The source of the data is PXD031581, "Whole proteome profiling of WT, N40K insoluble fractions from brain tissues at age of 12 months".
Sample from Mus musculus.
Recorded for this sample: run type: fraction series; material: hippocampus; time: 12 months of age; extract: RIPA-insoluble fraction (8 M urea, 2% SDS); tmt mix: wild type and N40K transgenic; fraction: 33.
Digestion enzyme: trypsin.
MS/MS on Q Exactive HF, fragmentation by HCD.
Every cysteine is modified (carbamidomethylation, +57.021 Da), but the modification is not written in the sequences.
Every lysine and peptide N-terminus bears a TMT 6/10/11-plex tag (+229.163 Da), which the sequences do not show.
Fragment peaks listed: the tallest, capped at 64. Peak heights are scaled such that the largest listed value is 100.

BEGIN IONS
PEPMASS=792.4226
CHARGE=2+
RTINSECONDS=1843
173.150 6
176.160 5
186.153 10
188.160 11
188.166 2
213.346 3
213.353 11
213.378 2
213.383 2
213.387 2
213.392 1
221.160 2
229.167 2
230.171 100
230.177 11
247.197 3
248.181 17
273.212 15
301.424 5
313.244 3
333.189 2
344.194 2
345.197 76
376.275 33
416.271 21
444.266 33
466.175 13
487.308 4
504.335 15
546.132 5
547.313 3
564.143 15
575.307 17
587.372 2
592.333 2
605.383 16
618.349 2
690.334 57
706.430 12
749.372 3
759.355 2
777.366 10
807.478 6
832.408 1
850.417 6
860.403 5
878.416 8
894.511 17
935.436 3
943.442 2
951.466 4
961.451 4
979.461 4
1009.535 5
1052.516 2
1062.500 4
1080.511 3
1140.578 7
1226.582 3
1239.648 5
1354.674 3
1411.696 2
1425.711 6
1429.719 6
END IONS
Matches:
1) DVMDSTTTQK | very strong, 99%
Modifications: only the fixed ones; Formula: C60[13C]8H116N14[15N]2O24S; Calculated mass: 1582.8278 Da; Precursor mass error: +1.8 ppm; Explained intensity: 73%; Bond coverage: 9 of 9; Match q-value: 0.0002; Precursor neutral mass: 1582.831 Da
Explained peaks: y1 at 376.275 | y2 at 504.335 | y3 at 605.383 | y4 at 706.430 | y5 at 807.478 | y6 at 894.511 | y7 at 1009.535 | y8 at 1140.578 | y9 at 1239.648 | b1 at 345.197 | b2 at 444.266 | b3 at 575.307 | b4 at 690.334 | b5 at 777.366 | b6 at 878.416 | b7 at 979.461 | b8 at 1080.511 | y2-NH3 at 487.308 | y3-H2O at 587.372 | b5-H2O at 759.355 | b6-H2O at 860.403 | b7-H2O at 961.451 | b8-H2O at 1062.500 | a2 at 416.271 | a3 at 547.313 | a5 at 749.372 | a6 at 850.417 | a7 at 951.466 | a8 at 1052.516 | whole tag at 230.171